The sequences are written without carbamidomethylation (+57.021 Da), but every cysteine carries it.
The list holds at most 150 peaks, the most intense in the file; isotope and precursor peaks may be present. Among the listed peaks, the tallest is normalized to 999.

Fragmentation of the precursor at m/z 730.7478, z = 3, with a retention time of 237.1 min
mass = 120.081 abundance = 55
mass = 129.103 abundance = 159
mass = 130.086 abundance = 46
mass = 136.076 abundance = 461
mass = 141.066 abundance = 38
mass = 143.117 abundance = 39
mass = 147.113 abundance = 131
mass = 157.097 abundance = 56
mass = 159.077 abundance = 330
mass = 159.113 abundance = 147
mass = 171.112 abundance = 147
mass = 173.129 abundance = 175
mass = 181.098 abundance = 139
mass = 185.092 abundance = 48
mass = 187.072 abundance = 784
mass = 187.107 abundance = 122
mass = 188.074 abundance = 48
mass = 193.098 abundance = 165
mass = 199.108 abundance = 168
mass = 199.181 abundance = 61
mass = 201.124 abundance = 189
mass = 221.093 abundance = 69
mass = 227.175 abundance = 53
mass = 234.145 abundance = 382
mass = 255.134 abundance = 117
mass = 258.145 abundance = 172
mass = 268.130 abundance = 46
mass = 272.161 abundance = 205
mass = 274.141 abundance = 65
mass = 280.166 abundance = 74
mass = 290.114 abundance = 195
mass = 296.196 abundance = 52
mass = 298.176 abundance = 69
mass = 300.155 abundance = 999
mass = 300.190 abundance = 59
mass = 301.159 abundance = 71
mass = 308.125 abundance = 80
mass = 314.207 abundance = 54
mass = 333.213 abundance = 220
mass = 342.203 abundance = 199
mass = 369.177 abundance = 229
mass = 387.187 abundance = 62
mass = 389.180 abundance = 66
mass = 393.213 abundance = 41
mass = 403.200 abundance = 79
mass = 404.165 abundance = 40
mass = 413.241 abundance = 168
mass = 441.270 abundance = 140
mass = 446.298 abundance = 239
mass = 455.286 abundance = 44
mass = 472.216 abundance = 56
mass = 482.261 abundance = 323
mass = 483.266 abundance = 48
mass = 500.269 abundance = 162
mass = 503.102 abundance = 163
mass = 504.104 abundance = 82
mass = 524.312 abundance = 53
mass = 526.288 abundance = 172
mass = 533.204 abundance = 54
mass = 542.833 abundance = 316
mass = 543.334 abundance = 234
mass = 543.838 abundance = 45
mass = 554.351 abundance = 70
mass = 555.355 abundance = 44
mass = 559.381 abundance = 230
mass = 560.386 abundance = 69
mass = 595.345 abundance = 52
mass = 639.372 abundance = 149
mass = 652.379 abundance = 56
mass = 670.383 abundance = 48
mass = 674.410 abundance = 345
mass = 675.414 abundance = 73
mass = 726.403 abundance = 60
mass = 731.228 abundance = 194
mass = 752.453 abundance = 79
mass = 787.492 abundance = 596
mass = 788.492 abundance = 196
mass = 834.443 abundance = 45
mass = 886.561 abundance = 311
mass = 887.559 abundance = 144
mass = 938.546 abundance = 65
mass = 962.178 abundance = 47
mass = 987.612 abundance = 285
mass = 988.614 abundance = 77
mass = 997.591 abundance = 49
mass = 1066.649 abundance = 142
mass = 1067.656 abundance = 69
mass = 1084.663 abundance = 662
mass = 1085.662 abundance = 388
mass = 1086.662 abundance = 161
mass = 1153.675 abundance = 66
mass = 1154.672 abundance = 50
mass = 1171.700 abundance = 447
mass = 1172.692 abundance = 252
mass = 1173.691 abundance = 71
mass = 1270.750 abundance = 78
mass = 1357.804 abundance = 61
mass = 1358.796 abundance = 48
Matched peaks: 147.113 (y_1 +K), 234.145 (y_2 +S), 333.213 (y_3 +V), 446.298 (y_4 +L), 559.381 (y_5 +L), 674.410 (y_6 +D), 787.492 (y_7 +L), 886.561 (y_8 +V), 987.612 (y_9 +T), 1084.663 (y_10 +P), 542.833 (y_10²⁺), 1171.700 (y_11 +S), 1270.750 (y_12 +V), 1357.804 (y_13 +S), 187.072 (b_2 +DA), 300.155 (b_3 +L), 413.241 (b_4 +L), 500.269 (b_5 +S), 670.383 (b_7 +LG), 129.103 (y_1-H2O), 130.086 (y_1-NH3), 1066.649 (y_10-H2O), 1153.675 (y_11-H2O), 482.261 (b_5-H2O), 595.345 (b_6-H2O), 159.077 (a_2), 272.161 (a_3), 143.117 (int LG-CO), 157.097 (int SP-CO), 159.113 (int SV-CO), 171.112 (int LG), 173.129 (int LS-CO), 181.098 (int PT-H2O), 185.092 (int SP), 187.107 (int SV), 193.098 (int GY-CO), 199.108 (int PT), 199.181 (int LL-CO), 201.124 (int LS), 221.093 (int GY), 227.175 (int LL), 258.145 (int SLG), 274.141 (int SVS), 280.166 (int PTV-H2O), 290.114 (int GYS-H2O), 296.196 (int LLS-H2O), 298.176 (int PTV), 300.190 (int LVS), 308.125 (int GYS), 314.207 (int LLS), 342.203 (int LDL), 441.270 (int VLDL), 455.286 (int LDLL), 526.288 (int PTVLD), 639.372 (int PTVLDL), 136.076 (immonium Y), 188.074 (b_2 13C), 301.159 (b_3 13C), 483.266 (b_5-H2O 13C), 543.334 (y_10²⁺ 13C), 543.838 (y_10²⁺ 13C2), 560.386 (y_5 13C), 675.414 (y_6 13C), 788.492 (y_7 13C), 887.559 (y_8 13C), 988.614 (y_9 13C), 1067.656 (y_10-H2O 13C), 1085.662 (y_10 13C), 1086.662 (y_10 13C2), 1154.672 (y_11-H2O 13C), 1358.796 (y_13 13C)
Likeliest peptide: DALLSLGYSVSPTVLDLLVSK (confidence 99%)
PTMs: none | Calculated monoisotopic mass: 2189.2195 Da | Neutral mass: 2189.222 Da | Stretches of unproven order: D1-A2, L6-G7

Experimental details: The digestion used trypsin. Analysis was carried out on Q Exactive.